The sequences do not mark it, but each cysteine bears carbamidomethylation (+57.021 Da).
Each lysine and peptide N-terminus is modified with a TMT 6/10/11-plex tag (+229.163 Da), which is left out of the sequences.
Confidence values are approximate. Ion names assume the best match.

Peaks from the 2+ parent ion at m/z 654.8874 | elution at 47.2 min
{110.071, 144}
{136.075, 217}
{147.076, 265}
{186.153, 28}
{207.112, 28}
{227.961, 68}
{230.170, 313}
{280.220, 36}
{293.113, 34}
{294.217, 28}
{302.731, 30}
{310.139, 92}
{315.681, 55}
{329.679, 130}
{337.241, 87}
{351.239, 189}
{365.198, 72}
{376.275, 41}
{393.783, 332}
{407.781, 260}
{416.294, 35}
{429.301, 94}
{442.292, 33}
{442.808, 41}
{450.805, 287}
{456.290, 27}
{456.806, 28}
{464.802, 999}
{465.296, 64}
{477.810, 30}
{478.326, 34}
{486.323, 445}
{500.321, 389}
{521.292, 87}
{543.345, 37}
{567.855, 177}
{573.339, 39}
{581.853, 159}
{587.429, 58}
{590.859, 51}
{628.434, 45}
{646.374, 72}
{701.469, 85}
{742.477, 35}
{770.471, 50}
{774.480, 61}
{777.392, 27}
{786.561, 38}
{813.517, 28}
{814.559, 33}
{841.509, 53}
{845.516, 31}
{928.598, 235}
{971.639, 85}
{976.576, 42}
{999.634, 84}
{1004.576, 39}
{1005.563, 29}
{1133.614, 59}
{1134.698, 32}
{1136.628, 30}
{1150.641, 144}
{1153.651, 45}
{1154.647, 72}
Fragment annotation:
464.802	b4 2+
500.321	b5 2+
230.170	intact tag
147.076	y1
928.598	b4
136.075	imm Y
581.853	b6 2+
310.139	y2
701.469	b2
971.639	a5
999.634	b5
646.374	parent-NH3 2+
587.429	b1
573.339	b6-NH3 2+
786.561	a3
293.113	y2-NH3
814.559	b3
456.290	b4-NH3 2+
Matches: {"KNLNAYQ": "99%"}
PTMs: only the fixed ones
Intensity explained: 46%
Protein: Sex-regulated protein janus-B (ocn, Q9Y170)
Location: 142-148
Neutral mass: 1307.760 Da

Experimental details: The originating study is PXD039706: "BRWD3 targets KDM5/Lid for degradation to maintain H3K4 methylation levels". Sample source (organism): Drosophila melanogaster. 18-24 h embryos lysed in NP40 buffer; anti-HA magnetic bead IP; methanol/chloroform precipitation, trypsin digestion, TMT10plex labelling, pooled; MudPIT (C18/SCX) nanoLC-MS/MS with data-dependent HCD on Orbitrap. Recorded for this sample: material: embryos; time: 18-24 h after egg laying; extract: anti-HA immunoprecipitation; mixed conditions: BRWD3-HA IP and Oregon-R control IP, 3 replicates each. The peptides come from proteins digested with trypsin. Fragmentation by HCD; spectra measured on Orbitrap Fusion.